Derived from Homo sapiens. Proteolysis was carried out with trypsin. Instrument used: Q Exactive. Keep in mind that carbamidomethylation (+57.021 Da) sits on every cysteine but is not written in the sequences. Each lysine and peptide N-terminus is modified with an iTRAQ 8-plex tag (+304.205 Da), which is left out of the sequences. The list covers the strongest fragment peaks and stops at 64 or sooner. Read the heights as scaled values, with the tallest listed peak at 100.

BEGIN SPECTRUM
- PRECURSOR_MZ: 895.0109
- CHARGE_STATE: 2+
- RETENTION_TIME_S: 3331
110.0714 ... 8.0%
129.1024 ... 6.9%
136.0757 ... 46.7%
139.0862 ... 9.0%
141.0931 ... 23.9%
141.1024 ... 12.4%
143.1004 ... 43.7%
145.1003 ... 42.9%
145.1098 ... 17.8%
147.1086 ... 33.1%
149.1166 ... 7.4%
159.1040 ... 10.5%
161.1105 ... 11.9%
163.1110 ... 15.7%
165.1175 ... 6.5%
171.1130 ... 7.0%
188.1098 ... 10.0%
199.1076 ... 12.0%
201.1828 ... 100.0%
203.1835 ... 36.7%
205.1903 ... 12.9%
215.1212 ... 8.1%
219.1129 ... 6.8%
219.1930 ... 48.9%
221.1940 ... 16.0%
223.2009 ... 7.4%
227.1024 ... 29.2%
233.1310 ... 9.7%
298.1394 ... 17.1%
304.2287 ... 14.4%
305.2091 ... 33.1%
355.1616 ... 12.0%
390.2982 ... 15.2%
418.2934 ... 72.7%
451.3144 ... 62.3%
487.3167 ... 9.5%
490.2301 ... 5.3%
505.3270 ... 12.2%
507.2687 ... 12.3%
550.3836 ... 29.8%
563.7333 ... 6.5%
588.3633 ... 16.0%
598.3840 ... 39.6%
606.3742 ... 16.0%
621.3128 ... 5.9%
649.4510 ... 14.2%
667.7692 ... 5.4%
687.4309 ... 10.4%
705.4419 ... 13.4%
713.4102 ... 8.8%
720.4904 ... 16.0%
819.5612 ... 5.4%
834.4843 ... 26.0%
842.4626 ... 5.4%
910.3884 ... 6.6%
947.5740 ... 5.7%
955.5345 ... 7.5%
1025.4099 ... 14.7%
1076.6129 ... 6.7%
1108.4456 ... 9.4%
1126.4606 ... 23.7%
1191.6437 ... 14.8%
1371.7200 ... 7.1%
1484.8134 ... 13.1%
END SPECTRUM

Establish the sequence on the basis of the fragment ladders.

The precursor sits at m/z 895.0109 with charge 2+, so the neutral mass is 1788.007 Da.

y ladder, read from the C-terminal end, beginning with water plus a proton (19.018):
y1 451.3144: +432.2966 = K(+304.21)
y2 598.3840: +147.0696 = F
y3 713.4102: +115.0262 = D
y4 842.4626: +129.0524 = E
y5 955.5345: +113.0719 = L/I
y ion 1371.7200: +416.1855 = a gap of unknown composition
Difference between MH+ and the last y ion: 417.29 = L/I with the terminal +304.21

b series | from N-terminus | start H+ (1.007):
b1 418.2934: +417.2861 = L/I with the terminal +304.21
b2 505.3270: +87.0336 = S
b3 606.3742: +101.0472 = T
b4 705.4419: +99.0677 = V
b5 834.4843: +129.0424 = E
b6 947.5740: +113.0897 = L/I
b7 1076.6129: +129.0389 = E
b8 1191.6437: +115.0308 = D
The whole peptide (MH+ - H2O) lies 579.36 above the last b ion, matching a gap that could be F + K(+304.21)

Answer: the peptide is ISTVELEDFK, with calculated mass 1788.013 Da. These steps cannot tell L from I.

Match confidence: 0.99
Ion assignments: [(451.31, "y1 +K"), (598.38, "y2 +F"), (713.41, "y3 +D"), (842.46, "y4 +E"), (955.53, "y5 +L"), (1371.72, "y9"), (418.29, "b1 +I"), (505.33, "b2 +S"), (606.37, "b3 +T"), (705.44, "b4 +V"), (834.48, "b5 +E"), (947.57, "b6 +L"), (1076.61, "b7 +E"), (1191.64, "b8 +D"), (487.32, "b2-H2O"), (588.36, "b3-H2O"), (687.43, "b4-H2O"), (390.30, "a1"), (305.21, "tag ion")]